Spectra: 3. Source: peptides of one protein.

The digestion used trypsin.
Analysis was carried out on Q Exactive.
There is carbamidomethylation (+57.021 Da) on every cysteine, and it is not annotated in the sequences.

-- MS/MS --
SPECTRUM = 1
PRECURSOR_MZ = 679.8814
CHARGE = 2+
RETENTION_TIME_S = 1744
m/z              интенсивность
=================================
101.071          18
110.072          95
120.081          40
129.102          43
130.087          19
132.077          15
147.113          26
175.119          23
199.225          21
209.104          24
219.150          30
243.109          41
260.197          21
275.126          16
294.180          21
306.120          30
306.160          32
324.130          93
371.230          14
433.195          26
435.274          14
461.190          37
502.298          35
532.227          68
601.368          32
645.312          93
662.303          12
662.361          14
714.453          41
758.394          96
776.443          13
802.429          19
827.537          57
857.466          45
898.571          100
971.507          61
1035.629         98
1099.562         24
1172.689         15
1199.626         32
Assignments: 101.071 imm(Q), 110.072 imm(H), 129.102 y1-H2O, 130.087 y1-NH3, 147.113 y1, 209.104 int AH, 243.109 int NQ, 260.197 y2, 275.126 int HH, 306.120 b3-H2O, 324.130 b3, 371.230 y3-NH3, 433.195 a4, 435.274 int HAII, 461.190 b4, 502.298 y4, 532.227 b5, 601.368 y5, 645.312 b6, 714.453 y6, 758.394 b7, 827.537 y7, 857.466 b8, 898.571 y8, 971.507 b9, 1035.629 y9, 1099.562 b10, 1172.689 y10
What it could be: {"DAHHAIIVNQLK": 0.99}

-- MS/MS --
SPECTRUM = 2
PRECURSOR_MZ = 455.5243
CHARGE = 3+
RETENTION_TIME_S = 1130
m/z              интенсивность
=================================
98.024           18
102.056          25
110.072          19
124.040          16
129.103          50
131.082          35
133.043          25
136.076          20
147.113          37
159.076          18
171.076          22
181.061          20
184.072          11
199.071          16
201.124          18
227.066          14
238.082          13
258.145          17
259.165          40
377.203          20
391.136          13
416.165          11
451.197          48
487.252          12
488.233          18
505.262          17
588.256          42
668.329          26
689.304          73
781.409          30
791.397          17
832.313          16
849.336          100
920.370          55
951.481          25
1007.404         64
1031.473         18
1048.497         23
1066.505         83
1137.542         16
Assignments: 102.056 a1, 110.072 imm(H), 129.103 y1-H2O, 131.082 int SA-CO, 133.043 imm(C(cam)), 147.113 y1, 159.076 int SA, 201.124 int LS, 227.066 b2-H2O, 416.165 y7-H2O^2, 451.197 y4, 588.256 y5, 689.304 y6, 832.313 y7-NH3, 849.336 y7, 920.370 y8, 1007.404 y9
What it could be: {"EDLSACTHCGSK": 0.99}

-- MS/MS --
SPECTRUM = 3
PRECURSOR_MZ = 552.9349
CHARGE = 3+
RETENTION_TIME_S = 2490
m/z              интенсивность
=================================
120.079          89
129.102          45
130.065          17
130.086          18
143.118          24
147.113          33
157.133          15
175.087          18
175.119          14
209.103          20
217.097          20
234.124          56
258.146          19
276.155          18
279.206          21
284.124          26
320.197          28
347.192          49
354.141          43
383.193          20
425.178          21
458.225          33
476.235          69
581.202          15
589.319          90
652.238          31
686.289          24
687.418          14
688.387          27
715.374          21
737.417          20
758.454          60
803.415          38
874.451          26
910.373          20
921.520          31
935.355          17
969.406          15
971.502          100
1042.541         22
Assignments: 120.079 imm(F), 129.102 y1-H2O, 130.086 y1-NH3, 147.113 y1, 209.103 int HA, 234.124 a2, 258.146 y2-H2O, 276.155 y2, 284.124 int PAD, 347.192 y3, 354.141 int TDH, 383.193 int PADV, 425.178 int TDHA, 458.225 y4-H2O, 476.235 y4, 589.319 y5, 686.289 b6, 688.387 y6, 803.415 y7, 874.451 y8, 969.406 b9, 971.502 y9, 1042.541 y10
What it could be: {"NFTDHAPADVIEAEK": 0.99}

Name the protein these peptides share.
Valine--tRNA ligase (valS, A0A0B7H1N8, Treponema phagedenis).

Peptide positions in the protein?
DAHHAIIVNQLK (128-139), EDLSACTHCGSK (443-454), NFTDHAPADVIEAEK (865-879).

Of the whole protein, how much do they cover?
39/900 residues (4%).